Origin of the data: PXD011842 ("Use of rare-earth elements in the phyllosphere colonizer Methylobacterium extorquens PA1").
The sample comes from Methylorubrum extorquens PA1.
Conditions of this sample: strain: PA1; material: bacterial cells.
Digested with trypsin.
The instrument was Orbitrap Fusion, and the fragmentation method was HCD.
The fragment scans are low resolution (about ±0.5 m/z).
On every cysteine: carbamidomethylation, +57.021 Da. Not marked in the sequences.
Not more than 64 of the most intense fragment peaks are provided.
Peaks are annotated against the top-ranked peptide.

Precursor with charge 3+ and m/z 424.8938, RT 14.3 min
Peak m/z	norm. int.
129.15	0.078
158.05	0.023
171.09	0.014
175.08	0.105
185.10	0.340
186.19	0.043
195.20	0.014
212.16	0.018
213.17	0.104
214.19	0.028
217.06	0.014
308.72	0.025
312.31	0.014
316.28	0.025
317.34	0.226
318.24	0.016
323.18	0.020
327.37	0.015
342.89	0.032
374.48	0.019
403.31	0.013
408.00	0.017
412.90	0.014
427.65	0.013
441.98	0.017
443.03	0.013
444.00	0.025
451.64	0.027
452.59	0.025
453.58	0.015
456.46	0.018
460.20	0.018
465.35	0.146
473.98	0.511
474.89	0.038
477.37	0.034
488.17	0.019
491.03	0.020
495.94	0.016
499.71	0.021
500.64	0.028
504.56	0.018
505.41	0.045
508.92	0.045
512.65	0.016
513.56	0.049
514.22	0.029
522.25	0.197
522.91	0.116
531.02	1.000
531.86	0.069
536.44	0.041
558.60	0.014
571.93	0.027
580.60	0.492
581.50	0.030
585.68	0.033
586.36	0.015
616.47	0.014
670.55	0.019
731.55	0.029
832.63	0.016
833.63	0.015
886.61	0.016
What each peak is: 175.08 [y1 +R]; 477.37 [y4 +NST]; 317.34 [y5^2 +R]; 473.98 [y8^2 +PTD]; 531.02 [y9^2 +N]; 580.60 [y10^2 +V]; 213.17 [b2 +IV]; 158.05 [y1-NH3]; 185.10 [a2]; 522.25 [y9-NH3^2 or y9-H2O^2]
Call: IVNPTDRNSTR (very high)
Modifications: none; Chemical formula: C51H89N19O19; Error: +1.1 ppm; Explained intensity: 66%; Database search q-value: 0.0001; Precursor neutral mass: 1271.660 Da; Stretches of unproven order: P4-D6, N8-T10